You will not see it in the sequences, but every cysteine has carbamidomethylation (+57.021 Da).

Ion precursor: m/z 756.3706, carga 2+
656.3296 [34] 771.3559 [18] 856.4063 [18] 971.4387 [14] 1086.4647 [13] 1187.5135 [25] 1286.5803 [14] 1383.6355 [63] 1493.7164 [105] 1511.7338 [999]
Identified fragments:
precursor: 1511.7338
y12: 1383.6355
y5: 656.3296
y10: 1187.5135
b8: 856.4063
y6: 771.3559
y8: 971.4387
y11: 1286.5803
y9: 1086.4647
Candidates: {"KPVTDAEN[Deamidated]CHLAR": "very high, 99%"}
Error: +4.5 ppm
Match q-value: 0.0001
Protein: Serotransferrin (TF, Q29443)
Protein's organism: Bos taurus
Stretches of unproven order: A6-E7, C9-R13

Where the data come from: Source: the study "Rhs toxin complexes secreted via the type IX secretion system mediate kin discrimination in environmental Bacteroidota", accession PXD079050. Biological source: Chryseobacterium nematophagum. Cleaved with trypsin. The spectra were recorded on timsTOF HT.